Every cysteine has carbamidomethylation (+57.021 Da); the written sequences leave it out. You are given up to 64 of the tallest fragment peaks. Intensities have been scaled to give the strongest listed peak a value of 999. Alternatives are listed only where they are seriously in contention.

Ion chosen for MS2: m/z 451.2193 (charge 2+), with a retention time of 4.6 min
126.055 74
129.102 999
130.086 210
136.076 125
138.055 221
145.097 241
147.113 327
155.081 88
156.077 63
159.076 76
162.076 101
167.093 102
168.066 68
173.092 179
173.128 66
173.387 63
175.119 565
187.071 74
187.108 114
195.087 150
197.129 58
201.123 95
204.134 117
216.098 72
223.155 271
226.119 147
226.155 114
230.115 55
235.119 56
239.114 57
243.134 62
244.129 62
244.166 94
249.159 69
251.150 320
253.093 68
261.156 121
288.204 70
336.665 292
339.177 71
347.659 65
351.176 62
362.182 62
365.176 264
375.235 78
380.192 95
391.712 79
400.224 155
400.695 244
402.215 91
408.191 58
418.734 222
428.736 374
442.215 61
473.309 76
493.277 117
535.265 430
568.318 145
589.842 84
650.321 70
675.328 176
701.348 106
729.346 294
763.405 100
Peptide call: TAGHCISR [near certain, 99%]
Modifications: only the fixed ones; Monoisotopic mass: 900.4236 Da; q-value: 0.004; Measured neutral mass: 900.424 Da
Ions assigned: [(175.12, "y1"), (535.27, "y4"), (729.35, "y6"), (336.67, "y5++"), (365.18, "y6++"), (400.70, "y7++"), (145.10, "a2"), (173.09, "b2"), (155.08, "b2-H2O"), (375.24, "y3"), (442.22, "prec-H2O++"), (230.12, "b3")]

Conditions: Sample details: organism: human gut microbiota; material: fecal microbes (stool). Cleaved with trypsin. Data were collected with HCD fragmentation on Orbitrap Fusion.